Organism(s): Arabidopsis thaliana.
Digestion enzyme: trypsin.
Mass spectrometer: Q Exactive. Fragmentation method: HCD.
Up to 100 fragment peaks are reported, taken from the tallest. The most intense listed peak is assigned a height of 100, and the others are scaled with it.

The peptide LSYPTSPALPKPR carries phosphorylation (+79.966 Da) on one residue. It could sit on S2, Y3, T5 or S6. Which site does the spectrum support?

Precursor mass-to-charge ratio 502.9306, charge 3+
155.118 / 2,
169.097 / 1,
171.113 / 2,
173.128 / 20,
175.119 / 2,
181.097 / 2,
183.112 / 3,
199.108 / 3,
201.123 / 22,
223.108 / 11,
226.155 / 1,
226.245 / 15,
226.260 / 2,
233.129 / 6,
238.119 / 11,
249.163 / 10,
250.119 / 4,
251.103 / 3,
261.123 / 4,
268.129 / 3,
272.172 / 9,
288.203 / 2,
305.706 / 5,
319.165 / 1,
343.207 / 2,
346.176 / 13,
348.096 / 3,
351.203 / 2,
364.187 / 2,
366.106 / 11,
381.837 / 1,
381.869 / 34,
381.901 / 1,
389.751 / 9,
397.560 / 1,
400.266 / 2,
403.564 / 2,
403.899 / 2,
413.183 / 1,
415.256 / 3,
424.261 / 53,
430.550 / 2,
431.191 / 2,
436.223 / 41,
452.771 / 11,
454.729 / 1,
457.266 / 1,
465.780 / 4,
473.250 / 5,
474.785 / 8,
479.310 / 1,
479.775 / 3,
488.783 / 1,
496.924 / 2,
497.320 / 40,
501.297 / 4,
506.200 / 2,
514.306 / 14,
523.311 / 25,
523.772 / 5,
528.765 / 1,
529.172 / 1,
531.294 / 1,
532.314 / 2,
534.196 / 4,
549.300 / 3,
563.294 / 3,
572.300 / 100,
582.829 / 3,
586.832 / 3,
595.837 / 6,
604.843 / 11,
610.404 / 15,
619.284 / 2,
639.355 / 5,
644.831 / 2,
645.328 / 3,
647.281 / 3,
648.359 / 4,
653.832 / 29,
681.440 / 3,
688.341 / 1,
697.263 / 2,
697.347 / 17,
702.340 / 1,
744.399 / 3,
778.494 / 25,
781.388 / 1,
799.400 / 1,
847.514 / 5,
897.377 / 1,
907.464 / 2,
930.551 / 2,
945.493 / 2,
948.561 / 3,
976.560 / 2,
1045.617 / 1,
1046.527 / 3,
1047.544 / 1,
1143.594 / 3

What is seen for y8++ at 473.250 and y8+ at 945.493 fits S6 and does not fit T5. There is a fit between y8++ at 473.250, y9++ at 523.772 and y10++ at 572.300 and S6, and none between y8++ at 473.250, y9++ at 523.772 and y10++ at 572.300 and Y3. When tested against b2+ at 201.123, y10++ at 572.300 and y11++ at 653.832, the placement at S6 holds and the placement at S2 does not. S6 is the modified position, so the peptide reads LSYPTS(+79.97)PALPKPR.

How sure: confident, 99%
Fragment assignments:
m/z 169.097: PA internal
m/z 171.113: PT-CO internal
m/z 173.128: a2+
m/z 175.119: y1+
m/z 181.097: PT-H2O internal
m/z 183.112: b2-H2O+
m/z 199.108: PT internal
m/z 201.123: b2+
m/z 223.108: SY-CO internal
m/z 226.155: PK internal
m/z 233.129: YP-CO internal
m/z 249.163: y4++
m/z 251.103: SY internal
m/z 261.123: YP internal
m/z 272.172: y2+
m/z 305.706: y5++
m/z 346.176: b3-H2O+
m/z 348.096: PTS(+79.97)-H2O internal
m/z 364.187: b3+
m/z 366.106: PTS(+79.97) internal
m/z 381.869: y10+++
m/z 389.751: y7++
m/z 400.266: y3+
m/z 424.261: y8-H3PO4++
m/z 436.223: y11+++
m/z 473.250: y8++
m/z 474.785: y9-H3PO4++
m/z 479.310: y4-H2O+
m/z 496.924: p-H2O+++
m/z 497.320: y4+
m/z 523.311: y10-H3PO4++
m/z 523.772: y9++
m/z 529.172: YPTS(+79.97) internal
m/z 534.196: PTS(+79.97)PA internal
m/z 563.294: y10-H2O++
m/z 572.300: y10++
m/z 604.843: y11-H3PO4++
m/z 610.404: y5+
m/z 644.831: y11-H2O++
m/z 645.328: y11-H2O++ M+1
m/z 647.281: PTS(+79.97)PAL internal
m/z 648.359: y12-H3PO4++
m/z 653.832: y11++
m/z 681.440: y6+
m/z 688.341: y12-H2O++
m/z 697.347: y12++
m/z 778.494: y7+
m/z 799.400: b8-H3PO4+
m/z 847.514: y8-H3PO4+
m/z 897.377: b8+
m/z 945.493: y8+
m/z 948.561: y9-H3PO4+
m/z 1045.617: y10-H3PO4+
m/z 1143.594: y10+